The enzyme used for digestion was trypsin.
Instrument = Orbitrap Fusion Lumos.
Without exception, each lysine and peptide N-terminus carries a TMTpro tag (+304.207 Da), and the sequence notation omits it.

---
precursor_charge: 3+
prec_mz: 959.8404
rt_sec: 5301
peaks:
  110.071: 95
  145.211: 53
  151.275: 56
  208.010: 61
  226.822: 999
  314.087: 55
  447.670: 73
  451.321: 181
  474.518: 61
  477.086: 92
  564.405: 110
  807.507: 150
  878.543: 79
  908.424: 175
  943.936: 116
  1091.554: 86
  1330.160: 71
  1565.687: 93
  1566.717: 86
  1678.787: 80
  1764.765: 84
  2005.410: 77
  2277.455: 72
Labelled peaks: 451.321 = y1; 564.405 = y2; 807.507 = y4; 878.543 = y5; 1091.554 = b7; 1678.787 = b12; 908.424 = b13++; 943.936 = b14++; 110.071 = imm(H)
Best match: WQDGNSVTEEDIHALAGWLK
Probability correct: 0.90
Modified residues: only the fixed ones | Elemental formula: C117[13C]14H199N29[15N]4O39 | Theoretical neutral mass: 2876.4954 Da | Error: +1.4 ppm | Bond coverage: 8 of 19 | Observed mass: 2876.499 Da | Order not shown by the fragments: W1-V7, T8-I12, G17-W18